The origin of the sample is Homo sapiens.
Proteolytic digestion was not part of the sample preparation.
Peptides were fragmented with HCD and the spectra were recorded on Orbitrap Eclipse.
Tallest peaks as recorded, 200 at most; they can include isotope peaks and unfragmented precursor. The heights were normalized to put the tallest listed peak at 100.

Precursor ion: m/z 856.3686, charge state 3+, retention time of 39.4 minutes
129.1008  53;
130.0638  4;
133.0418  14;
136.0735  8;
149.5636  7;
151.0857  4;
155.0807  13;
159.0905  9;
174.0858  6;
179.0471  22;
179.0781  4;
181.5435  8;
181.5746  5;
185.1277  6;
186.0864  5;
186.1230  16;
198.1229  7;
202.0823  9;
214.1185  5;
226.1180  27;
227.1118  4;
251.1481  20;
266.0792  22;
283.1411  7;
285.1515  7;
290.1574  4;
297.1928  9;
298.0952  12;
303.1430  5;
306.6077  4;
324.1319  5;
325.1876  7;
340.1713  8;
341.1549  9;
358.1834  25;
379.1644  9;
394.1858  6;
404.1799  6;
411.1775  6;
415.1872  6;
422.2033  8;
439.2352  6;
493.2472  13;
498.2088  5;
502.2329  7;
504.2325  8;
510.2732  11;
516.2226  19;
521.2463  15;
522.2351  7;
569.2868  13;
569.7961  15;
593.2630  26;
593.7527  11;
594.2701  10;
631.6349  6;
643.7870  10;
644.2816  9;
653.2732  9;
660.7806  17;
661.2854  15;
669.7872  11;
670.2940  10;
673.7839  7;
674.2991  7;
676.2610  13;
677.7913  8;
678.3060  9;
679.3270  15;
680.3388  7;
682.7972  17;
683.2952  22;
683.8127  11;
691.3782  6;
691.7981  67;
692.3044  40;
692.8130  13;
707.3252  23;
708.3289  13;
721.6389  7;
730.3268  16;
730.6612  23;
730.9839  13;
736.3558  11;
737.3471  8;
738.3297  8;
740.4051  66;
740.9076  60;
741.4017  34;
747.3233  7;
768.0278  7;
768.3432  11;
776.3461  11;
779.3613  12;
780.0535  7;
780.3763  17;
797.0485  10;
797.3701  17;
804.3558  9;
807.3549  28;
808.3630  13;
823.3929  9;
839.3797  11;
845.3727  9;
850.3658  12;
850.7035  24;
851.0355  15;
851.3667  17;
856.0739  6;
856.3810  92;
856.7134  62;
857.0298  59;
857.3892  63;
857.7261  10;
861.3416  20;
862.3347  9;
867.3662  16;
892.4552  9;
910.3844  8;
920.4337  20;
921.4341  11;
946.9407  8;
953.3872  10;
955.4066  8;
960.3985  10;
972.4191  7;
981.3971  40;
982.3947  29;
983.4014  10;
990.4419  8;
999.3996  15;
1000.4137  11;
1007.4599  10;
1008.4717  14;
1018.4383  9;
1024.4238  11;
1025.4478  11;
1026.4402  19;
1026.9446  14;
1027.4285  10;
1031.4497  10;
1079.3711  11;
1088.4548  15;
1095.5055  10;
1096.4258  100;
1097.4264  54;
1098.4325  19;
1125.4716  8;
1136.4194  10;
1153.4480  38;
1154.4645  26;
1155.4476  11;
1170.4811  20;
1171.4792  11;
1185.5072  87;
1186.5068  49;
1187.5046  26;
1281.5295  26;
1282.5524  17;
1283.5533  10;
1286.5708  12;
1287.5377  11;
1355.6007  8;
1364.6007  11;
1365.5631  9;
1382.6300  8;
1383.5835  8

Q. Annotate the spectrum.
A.
133.0418 → C(cam) immonium
136.0735 → Y immonium
155.0807 → int PG
159.0905 → W immonium
174.0858 → a2
179.0471 → y1
186.0864 → int NA
186.1230 → int GK
202.0823 → b2
214.1185 → int VN
226.1180 → int PGA
251.1481 → int HL
266.0792 → y2
298.0952 → int C(cam)H
325.1876 → int PGAV
340.1713 → b3-18
341.1549 → b3-17
358.1834 → b3
379.1644 → y3
411.1775 → int C(cam)HL
498.2088 → y4-18
516.2226 → y4
521.2463 → b4
593.2630 → y11^2+
643.7870 → y12^2+
676.2610 → y5
679.3270 → a5
682.7972 → b11-18^2+
683.2952 → b11-17^2+
691.7981 → b11^2+
692.3044 → b11^2+ iso1
707.3252 → b5
708.3289 → b5 iso1
736.3558 → y14^2+
804.3558 → b14^2+
845.3727 → b15-17^2+
850.3658 → prec-18^3+
850.7035 → prec-17^3+
851.0355 → prec-17^3+ iso1
851.3667 → prec-17^3+ iso2
861.3416 → y7
867.3662 → b6
960.3985 → y8
981.3971 → b7
982.3947 → b7 iso1
983.4014 → b7 iso2
1026.4402 → b18^2+
1026.9446 → b18^2+ iso1
1031.4497 → y9
1088.4548 → y10
1096.4258 → b8
1097.4264 → b8 iso1
1098.4325 → b8 iso2
1136.4194 → b9-17
1153.4480 → b9
1185.5072 → y11
1186.5068 → y11 iso1
1187.5046 → y11 iso2
1281.5295 → b10
1286.5708 → y12
1364.6007 → b11-18
1365.5631 → b11-17

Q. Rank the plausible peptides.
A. NSRYWC(cam)NDGKTPGAVNAC(cam)HLSC(cam)
Conf.: secure

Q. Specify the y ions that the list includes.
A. y1, y2, y3, y4, y5, y7, y8, y9, y10, y11, y12 and y14.

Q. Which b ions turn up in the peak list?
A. b2, b3, b4, b5, b6, b7, b8, b9, b10, b11, b14 and b18.

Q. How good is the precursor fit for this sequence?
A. Calculated m/z 856.3706 implies an error of -2.3 ppm.

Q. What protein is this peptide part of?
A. Lysozyme C (LYZ, P61626), residues 78 to 99.